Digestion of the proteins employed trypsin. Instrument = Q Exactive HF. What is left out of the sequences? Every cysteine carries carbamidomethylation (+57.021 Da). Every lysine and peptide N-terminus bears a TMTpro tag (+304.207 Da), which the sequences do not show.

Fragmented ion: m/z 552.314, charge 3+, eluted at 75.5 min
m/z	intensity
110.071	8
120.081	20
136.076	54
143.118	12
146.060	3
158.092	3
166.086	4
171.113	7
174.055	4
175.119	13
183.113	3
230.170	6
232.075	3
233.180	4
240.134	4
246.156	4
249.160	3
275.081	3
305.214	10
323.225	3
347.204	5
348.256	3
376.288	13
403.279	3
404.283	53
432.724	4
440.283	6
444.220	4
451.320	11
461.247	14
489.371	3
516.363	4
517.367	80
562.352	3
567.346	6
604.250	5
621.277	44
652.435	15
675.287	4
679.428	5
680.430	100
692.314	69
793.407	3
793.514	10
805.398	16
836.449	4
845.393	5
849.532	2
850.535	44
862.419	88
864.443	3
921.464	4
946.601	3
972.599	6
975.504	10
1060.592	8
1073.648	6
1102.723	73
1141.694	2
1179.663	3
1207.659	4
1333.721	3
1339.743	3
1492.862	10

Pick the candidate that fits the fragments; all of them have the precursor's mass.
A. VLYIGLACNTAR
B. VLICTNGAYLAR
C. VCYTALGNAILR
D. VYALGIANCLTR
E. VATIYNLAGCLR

It is A, VLYIGLACNTAR.

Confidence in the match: 99%
Annotation: y1 = 175.119 | y2 = 246.156 | y3 = 347.204 | y4 = 461.247 | y5 = 621.277 | y6 = 692.314 | y7 = 805.398 | y8 = 862.419 | y9 = 975.504 | b1 = 404.283 | b2 = 517.367 | b3 = 680.430 | b4 = 793.514 | b5 = 850.535 | y1-NH3 = 158.092 | y4-NH3 = 444.220 | y5-NH3 = 604.250 | y6-NH3 = 675.287 | y8-NH3 = 845.393 | a1 = 376.288 | a2 = 489.371 | a3 = 652.435 | internal IG-CO = 143.118 | internal IG = 171.113 | internal AC = 232.075 | internal CN = 275.081 | immonium Y = 136.076 | tag ion = 305.214